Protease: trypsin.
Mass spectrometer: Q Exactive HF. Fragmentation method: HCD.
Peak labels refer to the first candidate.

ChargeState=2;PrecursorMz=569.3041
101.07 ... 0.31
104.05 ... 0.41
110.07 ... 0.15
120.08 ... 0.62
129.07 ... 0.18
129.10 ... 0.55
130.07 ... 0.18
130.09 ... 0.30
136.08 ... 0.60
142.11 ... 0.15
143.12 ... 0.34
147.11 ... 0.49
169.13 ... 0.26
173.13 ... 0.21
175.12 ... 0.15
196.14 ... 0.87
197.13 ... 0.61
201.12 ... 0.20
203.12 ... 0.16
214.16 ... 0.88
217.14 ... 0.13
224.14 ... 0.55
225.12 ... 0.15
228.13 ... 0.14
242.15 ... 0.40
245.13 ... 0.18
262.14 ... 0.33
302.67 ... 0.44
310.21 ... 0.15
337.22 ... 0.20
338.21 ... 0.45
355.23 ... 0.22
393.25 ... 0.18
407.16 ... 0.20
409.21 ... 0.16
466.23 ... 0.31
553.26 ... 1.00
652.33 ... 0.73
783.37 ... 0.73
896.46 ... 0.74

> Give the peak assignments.
y1 +K 147.11
y2 +D 262.14
y3 +F 409.21
y4 +G 466.23
y5 +S 553.26
y6 +V 652.33
y7 +M 783.37
y8 +L 896.46
b2 +QL 242.15
b3 +L 355.23
y1-H2O 129.10
y1-NH3 130.09
b2-H2O 224.14
b2-NH3 225.12
b3-H2O 337.22
b3-NH3 338.21
a1 101.07
a2 214.16
int(LM-CO) 217.14
int(LM) 245.13
int(SGFD) 407.16
immonium M 104.05
immonium F 120.08

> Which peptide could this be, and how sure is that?
QLLMVSGFDK
How sure: 0.99